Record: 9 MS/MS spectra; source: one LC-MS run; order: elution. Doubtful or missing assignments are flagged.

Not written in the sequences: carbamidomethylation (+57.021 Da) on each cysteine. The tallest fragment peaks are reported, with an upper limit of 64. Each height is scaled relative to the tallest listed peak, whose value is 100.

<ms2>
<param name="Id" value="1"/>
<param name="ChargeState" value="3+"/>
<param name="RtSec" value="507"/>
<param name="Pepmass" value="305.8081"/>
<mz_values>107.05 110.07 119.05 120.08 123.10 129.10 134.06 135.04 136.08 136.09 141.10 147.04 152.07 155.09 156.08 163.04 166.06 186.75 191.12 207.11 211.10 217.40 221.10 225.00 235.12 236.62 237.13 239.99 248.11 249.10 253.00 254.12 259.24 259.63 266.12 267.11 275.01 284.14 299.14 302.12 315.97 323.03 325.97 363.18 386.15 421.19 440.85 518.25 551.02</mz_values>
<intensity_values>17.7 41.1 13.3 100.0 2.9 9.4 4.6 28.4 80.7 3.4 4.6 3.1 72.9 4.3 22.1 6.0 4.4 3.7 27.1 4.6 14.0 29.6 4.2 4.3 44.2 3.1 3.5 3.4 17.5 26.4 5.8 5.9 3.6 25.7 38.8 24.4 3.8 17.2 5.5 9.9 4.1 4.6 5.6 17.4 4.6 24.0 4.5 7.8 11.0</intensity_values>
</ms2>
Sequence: unknown
Precursor neutral mass: 914.402 Da

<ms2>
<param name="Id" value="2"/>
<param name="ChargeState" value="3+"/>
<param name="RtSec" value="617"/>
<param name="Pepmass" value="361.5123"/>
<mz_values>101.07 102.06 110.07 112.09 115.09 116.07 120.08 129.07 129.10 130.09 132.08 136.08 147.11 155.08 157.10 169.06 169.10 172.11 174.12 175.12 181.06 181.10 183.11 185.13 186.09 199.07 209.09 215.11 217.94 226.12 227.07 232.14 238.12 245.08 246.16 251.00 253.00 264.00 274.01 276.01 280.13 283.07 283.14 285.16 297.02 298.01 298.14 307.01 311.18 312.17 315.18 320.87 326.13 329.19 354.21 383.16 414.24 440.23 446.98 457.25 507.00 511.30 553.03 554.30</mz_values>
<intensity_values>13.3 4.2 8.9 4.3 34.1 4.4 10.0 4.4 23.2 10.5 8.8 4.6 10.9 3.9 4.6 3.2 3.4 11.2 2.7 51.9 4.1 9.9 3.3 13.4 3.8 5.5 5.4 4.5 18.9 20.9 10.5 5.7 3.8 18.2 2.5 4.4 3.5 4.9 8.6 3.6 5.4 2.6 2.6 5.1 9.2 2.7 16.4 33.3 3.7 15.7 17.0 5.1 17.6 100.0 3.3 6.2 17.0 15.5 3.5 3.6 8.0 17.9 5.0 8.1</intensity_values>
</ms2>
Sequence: EDVGQPQPGR
Assignment confidence: 99%
Calculated monoisotopic mass: 1081.5152 Da | Protein: Transgelin-2 (Tagln2, Q9WVA4) | Organism: Mus musculus | Precursor neutral mass: 1081.515 Da
Ions assigned: 101.07 (immonium Q), 102.06 (a1+), 112.09 (immonium R-NH3), 175.12 (y1+), 215.11 (y2-NH3+), 227.07 (b2-H2O+), 232.14 (y2+), 245.08 (b2+), 283.14 (int(GQP)), 285.16 (int(VGQ)), 312.17 (y3-NH3+), 326.13 (b3-H2O+), 329.19 (y3+), 383.16 (b4-H2O+), 440.23 (y4-NH3+), 457.25 (y4+), 554.30 (y5+)

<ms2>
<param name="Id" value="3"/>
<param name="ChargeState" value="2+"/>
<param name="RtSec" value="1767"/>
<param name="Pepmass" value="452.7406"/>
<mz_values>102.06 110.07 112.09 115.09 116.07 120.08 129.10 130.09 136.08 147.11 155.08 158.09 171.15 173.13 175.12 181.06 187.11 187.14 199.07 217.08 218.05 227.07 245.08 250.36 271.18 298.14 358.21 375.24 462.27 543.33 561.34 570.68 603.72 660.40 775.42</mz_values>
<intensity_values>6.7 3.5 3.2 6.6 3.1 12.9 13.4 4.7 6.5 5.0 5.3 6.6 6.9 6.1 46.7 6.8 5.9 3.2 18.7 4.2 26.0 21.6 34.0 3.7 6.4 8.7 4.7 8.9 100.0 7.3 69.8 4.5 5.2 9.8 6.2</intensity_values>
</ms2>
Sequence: EDVVSSIR
Assignment confidence: 99%
Calculated monoisotopic mass: 903.4662 Da | Protein: Mitochondrial import receptor subunit TOM5 homolog (Tomm5, B1AXP6) | Organism: Mus musculus | Precursor neutral mass: 903.467 Da
Ions assigned: 102.06 (a1+), 112.09 (immonium R-NH3), 158.09 (y1-NH3+), 175.12 (y1+), 187.11 (int(VS)), 217.08 (a2+), 227.07 (b2-H2O+), 245.08 (b2+), 271.18 (y2-NH3+), 358.21 (y3-NH3+), 375.24 (y3+), 462.27 (y4+), 543.33 (y5-H2O+), 561.34 (y5+), 660.40 (y6+), 775.42 (y7+)

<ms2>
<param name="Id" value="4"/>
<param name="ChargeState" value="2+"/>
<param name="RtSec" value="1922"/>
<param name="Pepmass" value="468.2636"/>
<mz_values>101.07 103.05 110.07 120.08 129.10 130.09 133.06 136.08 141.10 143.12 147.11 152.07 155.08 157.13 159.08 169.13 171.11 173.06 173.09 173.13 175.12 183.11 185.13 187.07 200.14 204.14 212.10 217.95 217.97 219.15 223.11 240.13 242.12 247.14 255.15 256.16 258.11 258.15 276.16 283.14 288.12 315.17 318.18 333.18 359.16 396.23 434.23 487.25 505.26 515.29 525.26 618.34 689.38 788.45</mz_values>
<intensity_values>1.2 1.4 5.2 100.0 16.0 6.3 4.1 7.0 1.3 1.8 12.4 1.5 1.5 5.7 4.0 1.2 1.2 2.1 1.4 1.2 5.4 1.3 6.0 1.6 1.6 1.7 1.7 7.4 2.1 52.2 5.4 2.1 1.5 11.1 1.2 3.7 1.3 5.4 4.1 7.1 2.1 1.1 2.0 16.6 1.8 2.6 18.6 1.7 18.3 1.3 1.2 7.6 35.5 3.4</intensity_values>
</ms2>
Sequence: VFALQTEK
Assignment confidence: 99%
Calculated monoisotopic mass: 934.5124 Da | Protein: Heat shock factor protein 3 (Hsf3, D0VYS2) | Organism: Mus musculus | Precursor neutral mass: 934.513 Da
Ions assigned: 101.07 (immonium Q), 120.08 (immonium F), 129.10 (y1-H2O+), 130.09 (y1-NH3+), 147.11 (y1+), 157.13 (int(AL-CO)), 185.13 (int(AL)), 219.15 (a2+), 247.14 (b2+), 258.15 (y2-H2O+), 276.16 (y2+), 318.18 (b3+), 359.16 (int(QTE)), 487.25 (y4-H2O+), 505.26 (y4+), 618.34 (y5+), 689.38 (y6+)

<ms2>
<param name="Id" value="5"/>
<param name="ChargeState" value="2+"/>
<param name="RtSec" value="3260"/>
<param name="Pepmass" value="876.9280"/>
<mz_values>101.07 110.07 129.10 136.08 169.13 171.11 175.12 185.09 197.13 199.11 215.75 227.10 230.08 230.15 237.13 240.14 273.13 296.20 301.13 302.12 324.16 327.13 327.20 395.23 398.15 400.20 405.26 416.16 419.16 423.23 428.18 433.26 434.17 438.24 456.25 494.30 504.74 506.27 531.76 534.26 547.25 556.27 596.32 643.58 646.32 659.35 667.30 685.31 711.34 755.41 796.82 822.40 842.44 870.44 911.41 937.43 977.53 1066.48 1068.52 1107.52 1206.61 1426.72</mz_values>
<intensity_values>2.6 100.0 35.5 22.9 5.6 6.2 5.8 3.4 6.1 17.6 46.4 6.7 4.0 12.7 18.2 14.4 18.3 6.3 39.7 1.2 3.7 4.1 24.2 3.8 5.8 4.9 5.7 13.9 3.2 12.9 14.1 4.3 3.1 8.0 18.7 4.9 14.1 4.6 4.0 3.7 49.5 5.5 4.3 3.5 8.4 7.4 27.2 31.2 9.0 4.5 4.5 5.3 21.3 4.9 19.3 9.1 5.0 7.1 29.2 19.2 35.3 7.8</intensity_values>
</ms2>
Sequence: GGDPTKEPEPVVHYDI
Assignment confidence: 99%
Calculated monoisotopic mass: 1751.8366 Da | Protein: NADH dehydrogenase [ubiquinone] 1 beta subcomplex subunit 8, mitochondrial (Ndufb8, Q9D6J5) | Organism: Mus musculus | Precursor neutral mass: 1751.841 Da
Ions assigned: 110.07 (immonium H), 136.08 (immonium Y), 169.13 (int(PV-CO)), 171.11 (int(PT-CO)), 197.13 (int(PV)), 199.11 (int(PT)), 227.10 (int(EP)), 230.08 (b3+), 230.15 (int(TK)), 237.13 (int(VH)), 273.13 (int(HY-CO)), 296.20 (int(PVV)), 301.13 (int(HY)), 327.13 (b4+), 327.20 (int(PTK)), 400.20 (int(VHY)), 416.16 (int(HYD)), 423.23 (int(PEPV)), 428.18 (b5+), 433.26 (int(PVVH)), 456.25 (int(PTKE)), 504.74 (b10++), 547.25 (y4+), 556.27 (b6+), 596.32 (int(PVVHY)), 646.32 (y5+), 659.35 (int(PEPVVH)), 667.30 (b7-H2O+), 685.31 (b7+), 711.34 (int(PVVHYD)), 842.44 (y7+), 911.41 (b9+), 1068.52 (y9+), 1107.52 (b11+), 1206.61 (b12+), 1426.72 (y12+)

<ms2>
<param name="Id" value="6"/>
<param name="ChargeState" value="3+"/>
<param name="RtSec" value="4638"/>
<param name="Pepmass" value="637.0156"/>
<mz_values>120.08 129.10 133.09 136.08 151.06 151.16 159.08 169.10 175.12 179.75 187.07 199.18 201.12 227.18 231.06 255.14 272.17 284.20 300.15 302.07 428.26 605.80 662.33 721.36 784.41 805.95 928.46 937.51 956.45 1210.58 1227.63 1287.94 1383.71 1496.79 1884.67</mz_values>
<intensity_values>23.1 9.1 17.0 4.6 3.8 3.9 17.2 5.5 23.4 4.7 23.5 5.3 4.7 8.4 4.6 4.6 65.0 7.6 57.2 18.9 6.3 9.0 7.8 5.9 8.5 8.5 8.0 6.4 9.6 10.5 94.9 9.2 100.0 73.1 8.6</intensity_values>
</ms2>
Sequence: DALLLGVPAGSNPFREPR
Assignment confidence: 90%
Calculated monoisotopic mass: 1908.0217 Da | Protein: Guanine nucleotide-binding protein G(I)/G(S)/G(O) subunit gamma-10 (Gng10, Q9CXP8) | Organism: Mus musculus | Precursor neutral mass: 1908.025 Da
Ions assigned: 120.08 (immonium F), 159.08 (a2+), 169.10 (int(PA)), 175.12 (y1+), 187.07 (b2+), 199.18 (int(LL-CO)), 227.18 (int(LL)), 272.17 (y2+), 284.20 (int(LLG)), 300.15 (b3+), 605.80 (y11-NH3++), 784.41 (y6-NH3+), 1210.58 (y11-NH3+), 1227.63 (y11+), 1383.71 (y13+), 1496.79 (y14+)

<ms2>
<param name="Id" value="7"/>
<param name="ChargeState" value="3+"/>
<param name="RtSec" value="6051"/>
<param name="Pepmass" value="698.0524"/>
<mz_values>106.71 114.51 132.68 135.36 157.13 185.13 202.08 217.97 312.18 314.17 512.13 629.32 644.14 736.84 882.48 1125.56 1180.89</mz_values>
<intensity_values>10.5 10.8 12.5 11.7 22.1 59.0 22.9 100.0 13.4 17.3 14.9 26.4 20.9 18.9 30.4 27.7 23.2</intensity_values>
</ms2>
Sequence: LAEIISNILNEQESLIHR
Assignment confidence: 90%
Calculated monoisotopic mass: 2091.1324 Da | Protein: H2-M beta 2 (H2-DMb2, Q31099) | Organism: Mus musculus | Precursor neutral mass: 2091.135 Da
Ions assigned: 157.13 (a2+), 185.13 (b2+), 312.18 (y2+), 314.17 (b3+), 882.48 (y7+), 1125.56 (y9+)

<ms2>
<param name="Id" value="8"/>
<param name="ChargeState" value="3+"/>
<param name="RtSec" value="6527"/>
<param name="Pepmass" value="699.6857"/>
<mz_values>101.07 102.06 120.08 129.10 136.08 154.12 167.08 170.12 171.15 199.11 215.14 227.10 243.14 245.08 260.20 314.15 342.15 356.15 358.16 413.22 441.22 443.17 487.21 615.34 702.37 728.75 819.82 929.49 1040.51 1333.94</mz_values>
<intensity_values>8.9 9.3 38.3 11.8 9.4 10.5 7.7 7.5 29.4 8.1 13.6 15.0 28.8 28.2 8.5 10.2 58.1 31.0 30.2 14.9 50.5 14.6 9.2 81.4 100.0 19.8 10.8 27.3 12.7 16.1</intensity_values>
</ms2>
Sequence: [-17.0265]-QMVVLEDELQNISPEELK
Assignment confidence: 90%
Calculated monoisotopic mass: 2096.0347 Da | Protein: Glia maturation factor gamma (Gmfg, Q9ERL7) | Organism: Mus musculus | Precursor neutral mass: 2096.035 Da
Ions assigned: 101.07 (immonium Q), 102.06 (immonium E), 129.10 (y1-H2O+), 199.11 (int(PE-CO)), 215.14 (int(LE-CO)), 227.10 (int(PE)), 243.14 (int(LE)), 245.08 (int(ED)), 260.20 (y2+), 314.15 (a3+), 342.15 (b3+), 356.15 (int(PEE)), 358.16 (int(LED)), 413.22 (a4+), 441.22 (b4+), 487.21 (int(LEDE)), 615.34 (y5+), 702.37 (y6+), 929.49 (y8+), 1040.51 (b9+)

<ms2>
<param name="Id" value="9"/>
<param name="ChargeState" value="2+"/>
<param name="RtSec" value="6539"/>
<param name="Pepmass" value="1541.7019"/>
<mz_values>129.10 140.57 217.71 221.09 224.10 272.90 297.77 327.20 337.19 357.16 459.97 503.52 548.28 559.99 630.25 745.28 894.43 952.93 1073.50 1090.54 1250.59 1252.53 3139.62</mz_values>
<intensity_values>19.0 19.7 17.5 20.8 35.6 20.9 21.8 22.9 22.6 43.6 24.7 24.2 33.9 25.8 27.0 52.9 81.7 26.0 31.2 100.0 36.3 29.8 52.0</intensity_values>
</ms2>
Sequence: YGIPGSICDDYMVTLFCPVCSVCQLK
Assignment confidence: 60%
Precursor neutral mass: 3081.389 Da
Ions assigned: 129.10 (y1-H2O+), 221.09 (b2+), 357.16 (int(CPV)), 548.28 (y4+), 894.43 (y7+), 1073.50 (y9-NH3+), 1090.54 (y9+), 1250.59 (y10+)

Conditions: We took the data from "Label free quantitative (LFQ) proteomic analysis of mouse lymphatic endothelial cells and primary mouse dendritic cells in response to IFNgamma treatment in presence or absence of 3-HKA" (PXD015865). Sampled organism(s): Mus musculus. Experimental condition: extract: total cell lysate, 1D gel bands. The digesting enzyme was trypsin. The instrument used was Q Exactive.